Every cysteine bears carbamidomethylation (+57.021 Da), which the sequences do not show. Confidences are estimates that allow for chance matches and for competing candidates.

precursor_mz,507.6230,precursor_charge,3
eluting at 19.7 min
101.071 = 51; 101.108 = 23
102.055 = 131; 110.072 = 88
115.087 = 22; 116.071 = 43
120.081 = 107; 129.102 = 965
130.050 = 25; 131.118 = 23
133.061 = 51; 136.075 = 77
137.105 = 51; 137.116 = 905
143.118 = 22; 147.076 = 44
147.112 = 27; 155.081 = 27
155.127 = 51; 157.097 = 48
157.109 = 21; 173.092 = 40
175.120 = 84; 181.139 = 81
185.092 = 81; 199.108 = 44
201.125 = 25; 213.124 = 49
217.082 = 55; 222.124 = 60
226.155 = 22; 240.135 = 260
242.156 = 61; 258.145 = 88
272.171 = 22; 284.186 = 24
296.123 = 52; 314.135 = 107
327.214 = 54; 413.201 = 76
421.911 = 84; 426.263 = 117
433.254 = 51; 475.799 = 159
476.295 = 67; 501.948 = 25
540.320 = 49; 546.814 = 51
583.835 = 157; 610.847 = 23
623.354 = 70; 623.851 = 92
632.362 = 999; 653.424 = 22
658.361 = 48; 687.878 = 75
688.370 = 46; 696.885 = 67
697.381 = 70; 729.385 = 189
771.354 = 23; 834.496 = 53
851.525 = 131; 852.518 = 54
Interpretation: KEPSEVPTPKRPR [0.99]
PTMs: none
Calculated monoisotopic mass: 1519.8471 Da
Precursor mass error: +0.1 ppm
Matched intensity: 46%
Bonds covered: 9 of 12
Source protein: High mobility group protein HMG-I/HMG-Y (HMGA1, P17096)
Species: Homo sapiens
Observed mass: 1519.847 Da
Order taken from the database: P7-T8, P9-R11
Identified fragments:
* 101.108 = a1
* 102.055 = imm. E
* 157.109 = y1-H2O
* 175.120 = y1
* 240.135 = b2-H2O
* 258.145 = b2
* 272.171 = y2
* 296.123 = internal-EPS-H2O
* 314.135 = internal-EPS
* 327.214 = y5++
* 413.201 = internal-PSEV
* 421.911 = y11+++
* 426.263 = y7++
* 475.799 = y8++
* 501.948 = p-NH3+++
* 540.320 = y9++
* 583.835 = y10++
* 623.354 = y11-H2O++
* 623.851 = y11-NH3++
* 632.362 = y11++
* 653.424 = y5
* 687.878 = y12-H2O++
* 688.370 = y12-NH3++
* 696.885 = y12++
* 697.381 = y12++ M+1
* 834.496 = y7-NH3
* 851.525 = y7

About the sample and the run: In terms of species, the sample is from Homo sapiens. The study combines limited proteolysis with SILAC to find proteins whose conformation differs between the non-tumorigenic breast epithelial cell line MCF-10A and the breast cancer cell line MCF-7. Lysates from the two labelled cell lines were mixed and digested either with proteinase K then trypsin, or with trypsin alone. MCF-7 versus MCF-7 mixes served as a null control. Sample details: strain: MCF-7; material: cell lysate; method: SILAC, Q Exactive; silac pair: MCF-7 vs MCF-7 control. MS/MS fragmentation: HCD.